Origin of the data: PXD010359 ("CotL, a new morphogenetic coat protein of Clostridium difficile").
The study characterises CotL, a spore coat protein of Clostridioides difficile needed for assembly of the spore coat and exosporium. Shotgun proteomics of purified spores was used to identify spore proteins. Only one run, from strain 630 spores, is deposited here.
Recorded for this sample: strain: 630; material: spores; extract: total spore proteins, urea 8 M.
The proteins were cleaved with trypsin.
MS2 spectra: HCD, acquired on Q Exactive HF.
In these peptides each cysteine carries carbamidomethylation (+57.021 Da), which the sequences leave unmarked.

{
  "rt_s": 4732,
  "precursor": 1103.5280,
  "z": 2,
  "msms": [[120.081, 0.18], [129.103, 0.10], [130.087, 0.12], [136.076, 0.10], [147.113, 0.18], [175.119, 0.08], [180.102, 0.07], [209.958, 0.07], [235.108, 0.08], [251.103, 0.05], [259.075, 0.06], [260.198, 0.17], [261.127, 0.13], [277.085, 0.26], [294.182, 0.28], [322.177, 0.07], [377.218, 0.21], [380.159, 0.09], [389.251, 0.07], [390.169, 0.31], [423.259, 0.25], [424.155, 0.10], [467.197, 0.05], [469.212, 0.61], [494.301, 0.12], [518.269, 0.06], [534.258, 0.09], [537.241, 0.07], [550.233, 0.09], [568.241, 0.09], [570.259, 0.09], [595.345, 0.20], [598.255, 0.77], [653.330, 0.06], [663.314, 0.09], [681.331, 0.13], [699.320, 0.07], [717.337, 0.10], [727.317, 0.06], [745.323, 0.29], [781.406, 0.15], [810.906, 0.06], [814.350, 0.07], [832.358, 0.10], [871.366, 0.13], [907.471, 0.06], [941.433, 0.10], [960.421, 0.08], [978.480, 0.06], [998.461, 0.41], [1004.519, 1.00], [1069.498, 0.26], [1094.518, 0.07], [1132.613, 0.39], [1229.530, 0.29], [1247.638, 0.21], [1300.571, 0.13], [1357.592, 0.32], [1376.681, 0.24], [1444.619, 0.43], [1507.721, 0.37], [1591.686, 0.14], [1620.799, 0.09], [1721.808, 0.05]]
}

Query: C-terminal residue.
Arginine, symbol R.

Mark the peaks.
imm(F) 120.081, imm(Y) 136.076, y1 175.119, b2 251.103, b3-H2O 380.159, y3 389.251, b4-H2O 467.197, b5-H2O 568.241, b6-H2O 681.331, b13-NH3++ 727.317, y14++ 810.906, y8 907.471, y17++ 978.480, y9 1004.519, p-H2O++ 1094.518, y10 1132.613, y11 1247.638, y12 1376.681, y13 1507.721, y14 1620.799

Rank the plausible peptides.
YSFSTIMEDKPGNFAELTR
Certainty: confident

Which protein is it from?
L-threonine dehydratase catabolic TdcB (tdcB, Q182J9), residues 330 to 348.